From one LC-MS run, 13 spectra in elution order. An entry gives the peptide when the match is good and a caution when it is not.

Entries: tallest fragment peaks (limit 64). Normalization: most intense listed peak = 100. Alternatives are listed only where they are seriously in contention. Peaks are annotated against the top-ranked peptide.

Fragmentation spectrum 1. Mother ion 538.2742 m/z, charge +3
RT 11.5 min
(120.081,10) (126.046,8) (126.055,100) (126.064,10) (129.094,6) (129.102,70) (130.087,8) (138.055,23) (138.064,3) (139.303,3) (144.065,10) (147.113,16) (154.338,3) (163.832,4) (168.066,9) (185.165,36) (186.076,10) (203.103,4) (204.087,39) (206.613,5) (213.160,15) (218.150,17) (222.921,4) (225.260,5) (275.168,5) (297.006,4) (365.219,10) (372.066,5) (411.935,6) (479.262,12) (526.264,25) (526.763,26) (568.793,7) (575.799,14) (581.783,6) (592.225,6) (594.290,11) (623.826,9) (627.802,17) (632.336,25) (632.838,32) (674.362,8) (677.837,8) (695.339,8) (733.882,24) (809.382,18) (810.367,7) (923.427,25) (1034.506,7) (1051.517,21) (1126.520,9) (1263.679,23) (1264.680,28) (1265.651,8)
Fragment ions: none
Rank 1: none found
Neutral mass: 1611.801 Da

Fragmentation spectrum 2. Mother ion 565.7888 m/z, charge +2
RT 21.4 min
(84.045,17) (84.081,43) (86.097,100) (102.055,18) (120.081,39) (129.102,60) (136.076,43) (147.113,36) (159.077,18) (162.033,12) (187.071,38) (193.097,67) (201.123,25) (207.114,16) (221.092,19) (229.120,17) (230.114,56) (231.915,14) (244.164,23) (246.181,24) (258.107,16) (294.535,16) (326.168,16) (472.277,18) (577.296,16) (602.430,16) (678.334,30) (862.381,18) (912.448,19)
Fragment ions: none
Rank 1: none found
Neutral mass: 1129.563 Da

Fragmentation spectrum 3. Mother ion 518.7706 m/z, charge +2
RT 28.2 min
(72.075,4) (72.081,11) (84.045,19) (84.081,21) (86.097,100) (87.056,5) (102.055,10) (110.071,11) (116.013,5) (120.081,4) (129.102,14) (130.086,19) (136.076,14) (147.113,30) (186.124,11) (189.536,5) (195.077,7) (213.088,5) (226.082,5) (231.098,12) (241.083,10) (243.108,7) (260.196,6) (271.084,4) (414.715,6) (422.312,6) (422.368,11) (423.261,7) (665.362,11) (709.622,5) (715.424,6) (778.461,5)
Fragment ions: y1+ +K at 147.11, y2+ +I at 260.20, y3+ +Y at 423.26, y5+ +NQ at 665.36, y1-H2O+ at 129.10, y1-NH3+ at 130.09, b2-H2O+ at 241.08, a1+ at 102.06, a2+ at 231.10, internal-NQ at 243.11, imm E-H2O at 84.05, imm K-NH3 at 84.08, imm L/I at 86.10, imm N at 87.06, imm Y at 136.08
Rank 1: EEINQYIK 95%
Calculated mass: 1035.5237 Da
Neutral mass: 1035.527 Da

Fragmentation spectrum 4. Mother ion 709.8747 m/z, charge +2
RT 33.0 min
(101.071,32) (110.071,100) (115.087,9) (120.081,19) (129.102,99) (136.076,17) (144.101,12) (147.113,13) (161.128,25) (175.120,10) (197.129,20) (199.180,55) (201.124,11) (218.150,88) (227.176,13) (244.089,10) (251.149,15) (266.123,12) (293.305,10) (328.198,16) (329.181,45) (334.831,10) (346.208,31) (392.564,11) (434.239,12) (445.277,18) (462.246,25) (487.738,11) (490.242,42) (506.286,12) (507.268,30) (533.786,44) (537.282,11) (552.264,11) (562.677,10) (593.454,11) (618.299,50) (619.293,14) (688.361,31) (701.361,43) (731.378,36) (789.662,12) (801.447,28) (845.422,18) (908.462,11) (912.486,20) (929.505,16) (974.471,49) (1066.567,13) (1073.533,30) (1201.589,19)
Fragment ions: none
Rank 1: unassigned
Neutral mass: 1417.735 Da

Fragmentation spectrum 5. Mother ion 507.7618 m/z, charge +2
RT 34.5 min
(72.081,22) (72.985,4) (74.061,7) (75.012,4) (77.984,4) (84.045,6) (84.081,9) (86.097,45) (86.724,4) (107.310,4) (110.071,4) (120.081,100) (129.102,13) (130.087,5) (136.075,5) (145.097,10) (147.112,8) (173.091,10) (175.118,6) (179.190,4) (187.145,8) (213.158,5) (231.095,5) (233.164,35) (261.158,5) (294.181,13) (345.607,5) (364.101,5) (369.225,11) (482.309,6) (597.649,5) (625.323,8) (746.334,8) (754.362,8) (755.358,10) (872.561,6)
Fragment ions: y1+ +K at 147.11, y2+ +F at 294.18, y5+ +TTE at 625.32, y6+ +E at 754.36, b2+ +FL at 261.16, y1-H2O+ at 129.10, y1-NH3+ at 130.09, a2+ at 233.16, internal-ET at 231.10, imm T at 74.06, imm E-H2O at 84.05, imm K-NH3 at 84.08, imm L/I at 86.10, imm F at 120.08
Rank 1: FLETTEFK 65%; or another sequence or form 35%
Neutral mass: 1013.509 Da

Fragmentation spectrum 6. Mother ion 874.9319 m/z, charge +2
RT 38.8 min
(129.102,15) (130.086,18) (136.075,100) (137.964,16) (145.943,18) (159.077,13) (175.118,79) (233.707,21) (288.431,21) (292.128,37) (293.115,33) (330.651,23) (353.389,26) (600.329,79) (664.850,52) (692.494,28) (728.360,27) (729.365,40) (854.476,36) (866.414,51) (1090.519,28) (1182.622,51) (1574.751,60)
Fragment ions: none
Rank 1: unidentified
Neutral mass: 1747.849 Da

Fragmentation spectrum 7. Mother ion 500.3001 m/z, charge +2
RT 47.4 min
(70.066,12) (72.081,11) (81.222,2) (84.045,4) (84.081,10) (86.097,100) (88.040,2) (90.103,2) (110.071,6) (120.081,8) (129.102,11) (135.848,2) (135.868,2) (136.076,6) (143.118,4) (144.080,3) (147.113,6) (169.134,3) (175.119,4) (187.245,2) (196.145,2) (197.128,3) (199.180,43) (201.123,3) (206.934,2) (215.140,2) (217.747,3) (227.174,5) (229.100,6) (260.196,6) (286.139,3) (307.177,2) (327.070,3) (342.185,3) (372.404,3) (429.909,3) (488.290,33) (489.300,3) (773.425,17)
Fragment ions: y1+ +K at 147.11, y2+ +L at 260.20, y4+ +PM at 488.29, y7+ +DAV at 773.43, b2+ +LI at 227.17, y1-H2O+ at 129.10, a2+ at 199.18, internal-VP-CO at 169.13, internal-VP at 197.13, internal-PM at 229.10, internal-DAV at 286.14, internal-PML at 342.19, imm P at 70.07, imm V at 72.08, imm K-NH3 at 84.08, imm L/I at 86.10, imm D at 88.04
Rank 1: LIDAVPMLK 45%; or another sequence or form 55%
Neutral mass: 998.586 Da

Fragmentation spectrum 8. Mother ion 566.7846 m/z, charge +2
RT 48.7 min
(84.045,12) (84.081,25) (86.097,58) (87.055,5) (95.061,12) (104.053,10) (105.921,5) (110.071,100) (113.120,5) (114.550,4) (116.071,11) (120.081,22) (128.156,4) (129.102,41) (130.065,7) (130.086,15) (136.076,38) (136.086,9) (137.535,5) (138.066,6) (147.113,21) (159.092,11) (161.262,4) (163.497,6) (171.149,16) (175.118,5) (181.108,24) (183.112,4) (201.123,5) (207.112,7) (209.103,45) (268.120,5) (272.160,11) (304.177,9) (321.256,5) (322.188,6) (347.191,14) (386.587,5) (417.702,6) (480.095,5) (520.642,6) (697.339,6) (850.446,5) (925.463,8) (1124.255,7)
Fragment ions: none
Rank 1: unidentified
Neutral mass: 1131.555 Da

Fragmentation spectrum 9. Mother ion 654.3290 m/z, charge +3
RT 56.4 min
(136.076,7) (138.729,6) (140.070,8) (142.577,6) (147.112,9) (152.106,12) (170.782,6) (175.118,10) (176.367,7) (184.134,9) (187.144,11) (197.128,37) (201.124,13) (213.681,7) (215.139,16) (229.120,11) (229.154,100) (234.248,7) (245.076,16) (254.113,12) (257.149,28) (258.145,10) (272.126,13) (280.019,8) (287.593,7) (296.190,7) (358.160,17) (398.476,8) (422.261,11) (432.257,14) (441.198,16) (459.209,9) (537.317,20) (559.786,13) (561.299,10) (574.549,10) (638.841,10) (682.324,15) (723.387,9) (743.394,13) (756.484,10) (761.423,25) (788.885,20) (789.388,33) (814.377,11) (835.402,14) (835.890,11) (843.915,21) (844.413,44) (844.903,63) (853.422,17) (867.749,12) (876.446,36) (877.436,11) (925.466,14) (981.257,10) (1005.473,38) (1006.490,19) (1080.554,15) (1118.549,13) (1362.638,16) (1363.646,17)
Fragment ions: none
Rank 1: no confident match
Neutral mass: 1959.965 Da

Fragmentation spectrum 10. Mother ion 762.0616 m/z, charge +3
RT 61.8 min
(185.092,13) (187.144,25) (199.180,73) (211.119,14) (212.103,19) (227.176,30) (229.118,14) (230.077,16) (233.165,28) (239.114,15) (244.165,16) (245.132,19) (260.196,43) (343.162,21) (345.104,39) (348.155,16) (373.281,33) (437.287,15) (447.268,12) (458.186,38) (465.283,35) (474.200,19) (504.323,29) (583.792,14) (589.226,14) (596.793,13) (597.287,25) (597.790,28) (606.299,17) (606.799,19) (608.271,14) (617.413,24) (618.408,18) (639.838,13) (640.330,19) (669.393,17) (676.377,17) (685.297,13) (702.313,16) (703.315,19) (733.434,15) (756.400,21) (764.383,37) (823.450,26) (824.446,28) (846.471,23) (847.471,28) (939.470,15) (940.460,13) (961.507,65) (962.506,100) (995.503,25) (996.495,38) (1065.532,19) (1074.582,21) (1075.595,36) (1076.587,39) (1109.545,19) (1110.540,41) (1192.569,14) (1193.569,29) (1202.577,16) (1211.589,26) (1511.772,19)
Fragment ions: none
Rank 1: unidentified
Neutral mass: 2283.163 Da

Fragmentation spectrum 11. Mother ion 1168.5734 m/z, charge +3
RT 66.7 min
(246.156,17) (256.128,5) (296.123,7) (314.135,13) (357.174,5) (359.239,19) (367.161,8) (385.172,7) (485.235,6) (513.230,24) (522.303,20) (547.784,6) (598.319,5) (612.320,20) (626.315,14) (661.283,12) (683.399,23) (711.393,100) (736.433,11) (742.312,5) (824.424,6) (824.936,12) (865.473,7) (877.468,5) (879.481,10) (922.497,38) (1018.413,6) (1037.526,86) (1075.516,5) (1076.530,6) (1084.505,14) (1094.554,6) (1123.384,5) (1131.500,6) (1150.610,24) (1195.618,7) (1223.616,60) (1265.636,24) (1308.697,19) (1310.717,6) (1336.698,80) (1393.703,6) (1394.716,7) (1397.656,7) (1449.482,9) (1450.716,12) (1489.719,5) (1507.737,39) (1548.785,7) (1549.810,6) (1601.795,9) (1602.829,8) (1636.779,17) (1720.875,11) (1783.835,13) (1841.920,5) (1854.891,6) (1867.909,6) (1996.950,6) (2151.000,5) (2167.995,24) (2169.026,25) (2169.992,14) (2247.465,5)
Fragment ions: none
Rank 1: no reliable match
Neutral mass: 3502.698 Da

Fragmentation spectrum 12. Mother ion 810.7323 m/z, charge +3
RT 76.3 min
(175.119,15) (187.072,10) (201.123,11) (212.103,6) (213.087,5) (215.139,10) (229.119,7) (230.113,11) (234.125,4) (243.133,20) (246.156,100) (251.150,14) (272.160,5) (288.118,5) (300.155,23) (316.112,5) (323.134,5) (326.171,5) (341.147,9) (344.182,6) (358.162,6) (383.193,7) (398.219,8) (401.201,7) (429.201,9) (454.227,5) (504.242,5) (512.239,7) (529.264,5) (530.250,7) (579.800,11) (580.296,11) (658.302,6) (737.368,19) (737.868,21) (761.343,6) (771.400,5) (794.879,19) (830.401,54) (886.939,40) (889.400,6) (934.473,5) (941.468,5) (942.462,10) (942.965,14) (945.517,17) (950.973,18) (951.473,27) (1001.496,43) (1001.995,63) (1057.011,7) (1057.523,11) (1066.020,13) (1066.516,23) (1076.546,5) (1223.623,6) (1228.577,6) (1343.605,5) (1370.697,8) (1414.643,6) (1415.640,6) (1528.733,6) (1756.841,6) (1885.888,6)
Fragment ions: none
Rank 1: unidentified
Neutral mass: 2429.175 Da

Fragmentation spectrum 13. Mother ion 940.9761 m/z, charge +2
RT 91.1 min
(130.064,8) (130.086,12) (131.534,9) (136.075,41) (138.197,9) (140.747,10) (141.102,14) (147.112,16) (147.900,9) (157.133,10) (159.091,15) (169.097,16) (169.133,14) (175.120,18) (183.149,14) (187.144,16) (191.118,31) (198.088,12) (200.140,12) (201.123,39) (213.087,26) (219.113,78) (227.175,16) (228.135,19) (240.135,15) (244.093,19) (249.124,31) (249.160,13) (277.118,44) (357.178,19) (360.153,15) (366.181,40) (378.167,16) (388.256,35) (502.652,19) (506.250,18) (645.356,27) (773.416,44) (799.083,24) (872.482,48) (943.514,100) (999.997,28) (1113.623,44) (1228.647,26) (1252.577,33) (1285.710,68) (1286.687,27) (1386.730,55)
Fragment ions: none
Rank 1: no peptide assigned
Neutral mass: 1879.938 Da

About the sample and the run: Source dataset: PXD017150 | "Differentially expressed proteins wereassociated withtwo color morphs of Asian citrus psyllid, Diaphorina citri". The analysed material came from Diaphorina citri. The peptides come from proteins digested with trypsin. Data acquired on Q Exactive.